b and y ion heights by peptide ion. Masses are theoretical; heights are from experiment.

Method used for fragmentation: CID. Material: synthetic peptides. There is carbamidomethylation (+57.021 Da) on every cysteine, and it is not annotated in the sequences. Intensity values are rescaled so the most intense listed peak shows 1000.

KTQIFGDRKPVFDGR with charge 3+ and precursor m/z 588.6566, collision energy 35
946.510:310 [b8]
818.452:1000 [y7]
795.425:100 [b14²⁺]
790.409:50 [b7]
767.910:290 [y13²⁺]
766.915:530 [b13²⁺]
709.401:40 [b12²⁺]
703.881:590 [y12²⁺]
690.357:90 [y6]
675.382:90 [b6]
647.339:170 [y11²⁺]
618.361:20 [b5]
573.804:150 [y10²⁺]
545.294:170 [y9²⁺]
537.806:50 [b9²⁺]
494.236:30 [y4]
487.780:160 [y8²⁺]
473.759:320 [b8²⁺]
471.293:50 [b4]
409.730:120 [y7²⁺]
395.708:60 [b7²⁺]
358.208:40 [b3]
347.167:10 [y3]
345.682:90 [y6²⁺]
338.195:180 [b6²⁺]
309.684:20 [b5²⁺]
236.150:10 [b4²⁺]
232.140:150 [y2]
230.150:80 [b2]
175.119:130 [y1]

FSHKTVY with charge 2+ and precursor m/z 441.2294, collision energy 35
734.383:60 [y6]
700.378:300 [b6]
647.351:320 [y5]
601.309:70 [b5]
510.292:140 [y4]
500.262:60 [b4]
382.197:10 [y3]
372.167:60 [b3]
367.695:280 [y6²⁺]
350.692:520 [b6²⁺]
324.179:1000 [y5²⁺]
301.158:40 [b5²⁺]
281.150:40 [y2]
235.108:120 [b2]
182.081:330 [y1]

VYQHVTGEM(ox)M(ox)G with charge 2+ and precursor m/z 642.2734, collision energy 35
1061.472:536 [b9]
1021.408:179 [y9]
914.437:821 [b8]
893.349:161 [y8]
785.394:143 [b7]
756.290:107 [y7]
728.373:1000 [b6]
657.222:393 [y6]
627.325:714 [b5]
604.757:750 [b10²⁺]
592.739:214 [y10²⁺]
556.174:964 [y5]
531.240:322 [b9²⁺]
528.257:143 [b4]
511.208:143 [y9²⁺]
499.153:89 [y4]
457.722:54 [b8²⁺]
391.198:71 [b3]
370.110:500 [y3]
263.139:54 [b2]
223.075:161 [y2]

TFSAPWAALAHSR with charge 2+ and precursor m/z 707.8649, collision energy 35
1240.611:20 [b12]
1166.607:130 [y11]
1153.579:50 [b11]
1079.574:50 [y10]
1016.520:20 [b10]
1008.537:1000 [y9]
945.483:20 [b9]
911.485:90 [y8]
832.399:20 [b8]
761.362:30 [b7]
725.405:170 [y7]
690.325:210 [b6]
657.341:20 [y12²⁺]
654.368:220 [y6]
583.331:380 [y5]
577.293:20 [b11²⁺]
540.291:150 [y10²⁺]
504.772:630 [y9²⁺]
470.247:200 [y4]
456.246:20 [y8²⁺]
407.193:30 [b4]
399.210:110 [y3]
336.155:40 [b3]
262.151:30 [y2]
249.123:80 [b2]

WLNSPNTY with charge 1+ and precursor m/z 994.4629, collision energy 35
813.389:790 [b7]
808.384:40 [y7]
712.341:130 [b6]
695.299:300 [y6]
598.298:30 [b5]
581.257:330 [y5]
501.246:130 [b4]
494.225:1000 [y4]
414.214:30 [b3]
397.172:30 [y3]
300.171:10 [b2]

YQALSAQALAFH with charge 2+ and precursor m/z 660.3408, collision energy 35
1164.605:40 [b11]
1028.552:1000 [y10]
1017.536:60 [b10]
957.515:360 [y9]
946.499:290 [b9]
844.431:690 [y8]
833.415:80 [b8]
762.378:60 [b7]
757.399:260 [y7]
686.362:130 [y6]
634.320:80 [b6]
578.809:40 [y11²⁺]
563.282:60 [b5]
558.303:130 [y5]
514.780:10 [y10²⁺]
487.266:110 [y4]
476.250:160 [b4]
374.182:340 [y3]
363.166:320 [b3]
303.145:60 [y2]
292.129:390 [b2]

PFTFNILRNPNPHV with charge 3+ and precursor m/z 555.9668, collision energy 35
946.522:10 [y8]
833.438:10 [y7]
784.920:350 [y13²⁺]
774.907:40 [b13²⁺]
711.386:1000 [y12²⁺]
706.378:30 [b12²⁺]
677.337:30 [y6]
660.862:150 [y11²⁺]
657.851:60 [b11²⁺]
587.328:60 [y10²⁺]
563.294:30 [y5]
530.307:20 [y9²⁺]
495.282:20 [b8²⁺]
473.764:20 [y8²⁺]
352.198:60 [y3]
346.176:20 [b3]
255.145:20 [y2]
245.128:70 [b2]

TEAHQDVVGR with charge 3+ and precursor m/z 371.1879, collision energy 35
781.348:10 [b7]
682.279:20 [b6]
673.363:20 [y6]
545.304:20 [y5]
505.754:140 [y9²⁺]
469.222:10 [b9²⁺]
441.233:1000 [y8²⁺]
440.712:20 [b8²⁺]
439.194:20 [b4]
430.277:30 [y4]
405.714:30 [y7²⁺]
391.177:30 [b7²⁺]
341.643:60 [b6²⁺]
337.185:40 [y6²⁺]
331.209:180 [y3]
302.135:10 [b3]
284.130:10 [b5²⁺]
232.140:60 [y2]
231.098:170 [b2]
215.642:10 [y4²⁺]
175.119:10 [y1]

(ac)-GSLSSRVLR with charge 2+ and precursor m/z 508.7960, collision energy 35
842.473:1000 [b8]
729.389:300 [b7]
717.437:90 [y6]
630.405:290 [y5]
543.373:40 [y4]
474.219:20 [b5]
459.280:80 [y8²⁺]
421.740:10 [b8²⁺]
415.764:120 [y7²⁺]
387.187:380 [b4]
359.222:90 [y6²⁺]
315.664:80 [b6²⁺]
300.155:160 [b3]
288.203:150 [y2]
272.190:160 [y4²⁺]
187.071:50 [b2]
175.119:540 [y1]

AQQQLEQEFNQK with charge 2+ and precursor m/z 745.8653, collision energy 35
1344.618:140 [b11]
1291.628:240 [y10]
1216.559:160 [b10]
1163.569:350 [y9]
1102.516:470 [b9]
1035.510:540 [y8]
955.448:280 [b8]
922.427:1000 [y7]
826.405:210 [b7]
793.384:650 [y6]
710.347:60 [y11²⁺]
698.347:330 [b6]
665.325:530 [y5]
646.318:520 [y10²⁺]
569.304:410 [b5]
536.283:530 [y4]
518.259:30 [y8²⁺]
456.220:110 [b4]
389.214:530 [y3]
328.162:110 [b3]
275.171:70 [y2]